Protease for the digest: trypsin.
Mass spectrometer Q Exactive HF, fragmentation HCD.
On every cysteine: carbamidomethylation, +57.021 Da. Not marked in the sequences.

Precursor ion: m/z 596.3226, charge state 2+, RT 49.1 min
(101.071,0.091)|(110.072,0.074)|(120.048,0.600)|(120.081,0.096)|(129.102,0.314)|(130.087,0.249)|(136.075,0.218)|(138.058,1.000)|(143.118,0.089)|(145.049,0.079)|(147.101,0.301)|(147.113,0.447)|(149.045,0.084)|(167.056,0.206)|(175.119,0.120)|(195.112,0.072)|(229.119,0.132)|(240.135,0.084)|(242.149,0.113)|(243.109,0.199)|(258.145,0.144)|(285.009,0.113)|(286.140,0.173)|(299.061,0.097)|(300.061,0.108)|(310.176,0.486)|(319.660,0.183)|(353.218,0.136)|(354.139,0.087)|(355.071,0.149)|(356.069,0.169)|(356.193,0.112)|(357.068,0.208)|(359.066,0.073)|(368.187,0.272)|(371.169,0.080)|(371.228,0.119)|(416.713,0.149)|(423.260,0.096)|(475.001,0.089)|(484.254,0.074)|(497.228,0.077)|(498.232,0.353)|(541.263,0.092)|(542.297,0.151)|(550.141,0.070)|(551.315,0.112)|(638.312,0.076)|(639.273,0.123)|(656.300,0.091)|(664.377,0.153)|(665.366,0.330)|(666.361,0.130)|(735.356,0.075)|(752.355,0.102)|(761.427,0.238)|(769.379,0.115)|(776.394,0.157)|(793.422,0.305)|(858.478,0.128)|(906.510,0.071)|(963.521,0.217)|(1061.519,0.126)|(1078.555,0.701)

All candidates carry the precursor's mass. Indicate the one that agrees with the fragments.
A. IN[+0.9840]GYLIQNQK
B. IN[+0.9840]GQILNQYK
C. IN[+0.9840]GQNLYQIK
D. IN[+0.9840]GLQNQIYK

D

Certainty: 0.99
Ions assigned:
- 1078.555: y9
- 310.176: y2
- 147.113: y1
- 665.366: y5
- 129.102: y1-H2O
- 793.422: y6
- 130.087: y1-NH3
- 136.075: immonium Y
- 963.521: y8
- 286.140: b3
- 776.394: y6-NH3
- 258.145: a3
- 229.119: b2
- 1061.519: y9-NH3
- 769.379: b7
- 356.193: internal LQN
- 551.315: y4
- 752.355: b7-NH3
- 423.260: y3
- 101.071: immonium Q
- 371.169: internal QNQ
- 484.254: internal LQNQ
- 906.510: y7